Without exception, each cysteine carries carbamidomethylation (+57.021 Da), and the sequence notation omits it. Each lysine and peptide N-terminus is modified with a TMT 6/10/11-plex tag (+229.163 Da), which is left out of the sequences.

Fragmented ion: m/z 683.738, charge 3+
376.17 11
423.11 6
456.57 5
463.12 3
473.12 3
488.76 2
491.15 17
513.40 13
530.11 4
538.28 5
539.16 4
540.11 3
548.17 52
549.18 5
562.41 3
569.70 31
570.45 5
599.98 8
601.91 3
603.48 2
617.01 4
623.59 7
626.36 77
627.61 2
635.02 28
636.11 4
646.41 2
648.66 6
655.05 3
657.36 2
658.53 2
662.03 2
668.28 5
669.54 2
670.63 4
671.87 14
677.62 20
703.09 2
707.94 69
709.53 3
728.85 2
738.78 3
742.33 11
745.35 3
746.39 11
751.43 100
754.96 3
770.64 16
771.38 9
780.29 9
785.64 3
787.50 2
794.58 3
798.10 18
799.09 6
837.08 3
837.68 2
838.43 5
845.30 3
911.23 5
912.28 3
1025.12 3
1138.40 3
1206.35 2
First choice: QIVDQVIILYSGDK
Posterior probability: 0.99
Alternative assignments: none
Mods: only the fixed ones
Chemical formula: C88[13C]8H159N19[15N]2O27
Calculated monoisotopic mass: 2048.1923 Da
Matched intensity: 74%
Protein match: Coxsackievirus and adenovirus receptor homolog (Cxadr, P97792)
Protein positions: 65-78
Observed mass: 2048.192 Da
Fragment ions: 376.17: y1 | 473.12: y2-H2O | 491.15: y2 | 513.40: b7 2+ | 530.11: y3-H2O | 548.17: y3 | 549.18: y3 isotope | 569.70: b8 2+ or y8 2+ | 626.36: b9 2+ | 635.02: y4 | 636.11: y4 isotope | 677.62: p-H2O 3+ | 707.94: b10 2+ | 742.33: b11-H2O 2+ | 751.43: b11 2+ | 770.64: b12-H2O 2+ | 780.29: y5-H2O or b12 2+ | 798.10: y5 | 799.09: y5 isotope | 911.23: y6 | 1138.40: b8

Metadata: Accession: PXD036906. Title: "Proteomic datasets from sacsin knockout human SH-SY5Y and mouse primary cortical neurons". Sample species: Mus musculus. The enzyme used for digestion was trypsin. Peptides were fragmented with CID. MS2 resolution: low (0.5 m/z tolerance).